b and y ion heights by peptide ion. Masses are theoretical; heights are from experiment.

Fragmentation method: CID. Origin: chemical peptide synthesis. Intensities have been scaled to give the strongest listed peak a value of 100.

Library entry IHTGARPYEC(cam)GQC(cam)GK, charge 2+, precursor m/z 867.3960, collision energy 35
251.150	20 (b2+)
352.198	9 (b3+)
364.165	27 (y3+)
367.209	2 (b7++)
480.257	4 (b5+)
492.223	3 (y4+)
549.245	14 (y5+)
549.721	4 (y9++)
621.788	5 (b11++)
627.771	2 (y10++)
636.358	48 (b6+)
663.290	3 (y11++)
685.817	20 (b12++)
691.801	10 (y12++)
709.276	51 (y6+)
733.410	16 (b7+)
742.324	100 (y13++)
765.832	25 (b13++)
794.343	57 (b14++)
810.854	53 (y14++)
838.318	24 (y7+)
896.474	20 (b8+)
1001.382	2 (y8+)
1025.516	70 (b9+)
1098.434	61 (y9+)
1185.547	12 (b10+)
1242.568	18 (b11+)
1254.535	11 (y10+)
1325.573	8 (y11+)
1370.627	54 (b12+)
1382.594	36 (y12+)
1483.642	35 (y13+)
1530.658	5 (b13+)
1587.679	6 (b14+)

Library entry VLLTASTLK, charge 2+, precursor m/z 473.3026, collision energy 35
213.160	30 (b2+)
326.244	8 (b3+)
367.226	5 (y7++)
427.292	4 (b4+)
448.277	4 (y4+)
498.329	2 (b5+)
519.314	8 (y5+)
620.361	28 (y6+)
733.445	100 (y7+)
846.529	3 (y8+)

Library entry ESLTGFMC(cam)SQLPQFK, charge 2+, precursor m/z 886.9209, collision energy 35
294.181	5 (y2+)
431.214	2 (b4+)
488.235	3 (b5+)
519.293	100 (y4+)
632.377	21 (y5+)
635.304	3 (b6+)
671.818	2 (y11++)
722.342	12 (y12++)
760.435	5 (y6+)
766.344	5 (b7+)
778.884	11 (y13++)
822.400	2 (y14++)
847.467	17 (y7+)
926.375	3 (b8+)
1007.498	29 (y8+)
1013.407	2 (b9+)
1138.538	35 (y9+)
1141.465	8 (b10+)
1254.549	55 (b11+)
1285.607	10 (y10+)
1342.628	20 (y11+)
1351.602	1 (b12+)
1443.676	6 (y12+)
1479.661	2 (b13+)
1626.729	7 (b14+)

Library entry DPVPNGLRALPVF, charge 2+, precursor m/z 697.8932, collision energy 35
213.087	1 (b2+)
265.155	1 (y2+)
312.155	20 (b3+)
362.207	41 (y3+)
460.751	3 (b9++)
475.292	3 (y4+)
517.293	8 (b10++)
523.251	2 (b5+)
542.319	56 (y10++)
565.819	17 (b11++)
580.273	1 (b6+)
591.853	22 (y11++)
615.354	57 (b12++)
640.380	4 (y12++)
815.514	1 (y7+)
849.458	3 (b8+)
872.535	3 (y8+)
920.495	5 (b9+)
986.578	3 (y9+)
1033.579	100 (b10+)
1083.631	97 (y10+)
1182.699	2 (y11+)
1229.700	3 (b12+)

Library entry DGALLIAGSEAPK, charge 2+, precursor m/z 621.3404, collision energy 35
244.166	43 (y2+)
315.203	17 (y3+)
357.177	19 (b4+)
443.256	2 (y9++)
444.245	10 (y4+)
470.261	44 (b5+)
499.798	4 (y10++)
531.277	19 (y5+)
535.316	1 (y11++)
583.345	58 (b6+)
588.299	100 (y6+)
654.382	70 (b7+)
659.336	76 (y7+)
711.404	15 (b8+)
772.420	71 (y8+)
798.436	9 (b9+)
885.504	41 (y9+)
927.478	17 (b10+)
998.515	65 (b11+)
1095.568	3 (b12+)